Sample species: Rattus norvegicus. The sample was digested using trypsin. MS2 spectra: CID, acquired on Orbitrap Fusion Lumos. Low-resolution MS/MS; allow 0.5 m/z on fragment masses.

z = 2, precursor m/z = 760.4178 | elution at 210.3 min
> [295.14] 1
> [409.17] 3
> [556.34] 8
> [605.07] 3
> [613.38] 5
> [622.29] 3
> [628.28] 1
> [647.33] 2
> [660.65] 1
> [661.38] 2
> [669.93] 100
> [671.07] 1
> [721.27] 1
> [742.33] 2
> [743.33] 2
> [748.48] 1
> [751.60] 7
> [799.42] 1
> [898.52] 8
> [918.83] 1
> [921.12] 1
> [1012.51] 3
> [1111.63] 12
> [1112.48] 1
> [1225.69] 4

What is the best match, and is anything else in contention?
(tmt)-VADLGNVNVNLY
How sure: almost certain
Not ruled out: none in contention

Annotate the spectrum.
295.14 -> y2, 409.17 -> y3, 622.29 -> y5, 751.60 -> precursor-H2O^2+, 799.42 -> b6, 898.52 -> b7, 1012.51 -> b8, 1111.63 -> b9, 1112.48 -> b9 13C, 1225.69 -> b10